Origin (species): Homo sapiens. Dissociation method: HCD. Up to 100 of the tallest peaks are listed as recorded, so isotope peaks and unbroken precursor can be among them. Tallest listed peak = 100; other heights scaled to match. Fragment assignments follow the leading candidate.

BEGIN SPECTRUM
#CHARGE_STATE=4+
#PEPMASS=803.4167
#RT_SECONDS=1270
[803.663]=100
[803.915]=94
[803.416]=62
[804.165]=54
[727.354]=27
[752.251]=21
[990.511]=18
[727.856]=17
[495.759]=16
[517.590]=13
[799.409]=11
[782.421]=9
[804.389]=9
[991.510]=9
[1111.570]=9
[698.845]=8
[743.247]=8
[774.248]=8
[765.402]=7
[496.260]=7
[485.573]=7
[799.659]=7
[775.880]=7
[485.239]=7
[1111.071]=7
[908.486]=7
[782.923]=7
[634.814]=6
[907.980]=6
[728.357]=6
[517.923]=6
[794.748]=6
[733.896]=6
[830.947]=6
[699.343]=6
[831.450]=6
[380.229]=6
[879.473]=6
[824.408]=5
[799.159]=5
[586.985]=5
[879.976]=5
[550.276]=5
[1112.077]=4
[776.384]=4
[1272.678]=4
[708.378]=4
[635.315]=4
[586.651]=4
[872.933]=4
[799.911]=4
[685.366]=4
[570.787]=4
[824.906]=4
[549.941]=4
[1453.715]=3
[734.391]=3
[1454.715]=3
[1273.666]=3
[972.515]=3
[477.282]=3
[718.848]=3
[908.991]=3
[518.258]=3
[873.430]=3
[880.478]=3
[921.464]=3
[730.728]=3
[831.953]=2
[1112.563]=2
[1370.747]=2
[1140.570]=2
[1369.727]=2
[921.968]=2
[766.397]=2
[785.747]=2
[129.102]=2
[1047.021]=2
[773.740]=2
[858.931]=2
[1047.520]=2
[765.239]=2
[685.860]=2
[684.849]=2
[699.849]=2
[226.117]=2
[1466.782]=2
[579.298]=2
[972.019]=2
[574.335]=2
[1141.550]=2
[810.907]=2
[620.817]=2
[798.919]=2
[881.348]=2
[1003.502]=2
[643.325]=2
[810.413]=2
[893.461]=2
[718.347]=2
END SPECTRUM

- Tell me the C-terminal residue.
  Residue: arginine (R).

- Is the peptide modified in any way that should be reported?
  No, none.

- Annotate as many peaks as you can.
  [(708.378, "y7"), (765.402, "y8 +G"), (893.461, "y9 +Q"), (990.511, "y10 +P"), (495.759, "y10(2+)"), (1272.678, "y13 +PGK"), (1369.727, "y14 +P"), (685.366, "y14(2+)"), (1466.782, "y15 +P"), (733.896, "y15(2+)"), (782.421, "y16(2+) +P"), (830.947, "y17(2+) +P"), (879.473, "y18(2+) +P"), (586.651, "y18(3+)"), (907.980, "y19(2+) +G"), (972.019, "y20(2+) +Q"), (1003.502, "b10"), (1140.570, "b11 +H"), (570.787, "b11(2+)"), (634.814, "b12(2+) +Q"), (698.845, "b13(2+) +Q"), (1453.715, "b14 +G"), (727.354, "b14(2+)"), (485.239, "b14(3+)"), (775.880, "b15(2+) +P"), (517.590, "b15(3+)"), (824.408, "b16(2+) +P"), (549.941, "b16(3+)"), (872.933, "b17(2+) +P"), (921.464, "b18(2+) +P"), (1047.021, "b21(2+) +PPG"), (1111.071, "b22(2+) +K"), (718.347, "b14-H2O(2+)"), (718.848, "b14-NH3(2+)"), (1112.563, "a11"), (798.919, "prec-H2O(4+)"), (799.159, "prec-NH3(4+)"), (803.416, "prec(4+)"), (226.117, "int(PQ)"), (380.229, "int(PPGK)"), (477.282, "int(PPPGK)"), (574.335, "int(PPPPGK)"), (485.573, "b14(3+)+i"), (496.260, "y10(2+)+i"), (517.923, "b15(3+)+i"), (518.258, "b15(3+)+2i"), (550.276, "b16(3+)+i"), (586.985, "y18(3+)+i"), (635.315, "b12(2+)+i"), (699.343, "b13(2+)+i"), (699.849, "b13(2+)+2i"), (727.856, "b14(2+)+i"), (728.357, "b14(2+)+2i"), (734.391, "y15(2+)+i"), (776.384, "b15(2+)+i"), (782.923, "y16(2+)+i"), (799.409, "prec-NH3(4+)+i"), (799.659, "prec-NH3(4+)+2i"), (799.911, "prec-NH3(4+)+3i"), (803.663, "prec(4+)+i"), (803.915, "prec(4+)+2i"), (804.165, "prec(4+)+3i"), (824.906, "b16(2+)+i"), (831.450, "y17(2+)+i"), (831.953, "y17(2+)+2i"), (873.430, "b17(2+)+i"), (879.976, "y18(2+)+i"), (880.478, "y18(2+)+2i"), (908.486, "y19(2+)+i"), (908.991, "y19(2+)+2i"), (921.968, "b18(2+)+i"), (972.515, "y20(2+)+i"), (991.510, "y10+i"), (1047.520, "b21(2+)+i"), (1111.570, "b22(2+)+i"), (1112.077, "b22(2+)+2i"), (1454.715, "b14+i")]

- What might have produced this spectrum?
  RPQGPPQQGGHQQGPPPPPPGKPQGPPPQGGR
Confidence in the match: 98%

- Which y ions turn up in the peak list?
  y7, y8, y9, y10, y13, y14, y15, y16, y17, y18, y19 and y20.

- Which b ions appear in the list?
  b10, b11, b12, b13, b14, b15, b16, b17, b18, b21 and b22.

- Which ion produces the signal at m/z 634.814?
  Peak m/z 634.814 -> b12(2+): the first 12 residues (RPQGPPQQGGHQ), charge 2+.